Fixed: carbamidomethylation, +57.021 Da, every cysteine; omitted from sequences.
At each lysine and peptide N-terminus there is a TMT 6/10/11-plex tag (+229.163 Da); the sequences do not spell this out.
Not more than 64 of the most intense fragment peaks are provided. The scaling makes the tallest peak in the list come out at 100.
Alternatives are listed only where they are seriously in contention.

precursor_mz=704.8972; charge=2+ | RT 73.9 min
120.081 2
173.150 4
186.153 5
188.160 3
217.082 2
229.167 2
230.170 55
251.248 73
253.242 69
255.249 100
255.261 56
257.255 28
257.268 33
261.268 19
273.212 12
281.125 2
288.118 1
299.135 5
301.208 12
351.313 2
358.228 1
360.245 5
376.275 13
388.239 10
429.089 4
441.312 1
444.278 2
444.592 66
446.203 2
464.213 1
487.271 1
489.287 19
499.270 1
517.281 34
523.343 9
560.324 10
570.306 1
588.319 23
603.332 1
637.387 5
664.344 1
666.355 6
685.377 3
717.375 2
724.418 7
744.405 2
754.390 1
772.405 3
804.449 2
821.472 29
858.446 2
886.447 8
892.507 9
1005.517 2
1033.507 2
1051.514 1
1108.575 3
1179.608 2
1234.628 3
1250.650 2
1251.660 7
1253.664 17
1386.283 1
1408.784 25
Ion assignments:
ion	m/z
Imm-F	120.081
cleaved tag	230.170
a1	273.212
internal-PSN-H2O	281.125
internal-SEA	288.118
internal-PSN	299.135
b1	301.208
a2	360.245
y1	376.275
b2	388.239
internal-PSNF	446.203
a3	489.287
b3-H2O	499.270
b3	517.281
y2	523.343
a4	560.324
b4-H2O	570.306
b4	588.319
y3	637.387
b5	685.377
y4	724.418
a6	744.405
b6-H2O	754.390
b6	772.405
y5-NH3	804.449
y5	821.472
a7	858.446
b7	886.447
y6	892.507
a8	1005.517
b8	1033.507
y8	1108.575
parent	1408.784
Suggested sequence: ASEAPSNFK
Confidence: secure
Modified residues: only the fixed ones
Monoisotopic mass: 1407.7764 Da
Precursor mass error: +2.5 ppm
Order not shown by the fragments: none

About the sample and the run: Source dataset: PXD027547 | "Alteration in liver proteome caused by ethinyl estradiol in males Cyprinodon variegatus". The sample is from Cyprinodon variegatus. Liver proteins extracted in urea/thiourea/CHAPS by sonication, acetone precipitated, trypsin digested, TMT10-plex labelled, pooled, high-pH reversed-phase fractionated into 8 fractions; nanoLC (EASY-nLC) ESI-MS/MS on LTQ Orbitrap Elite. Proteins were digested with trypsin. The peptides were measured on LTQ Orbitrap Elite.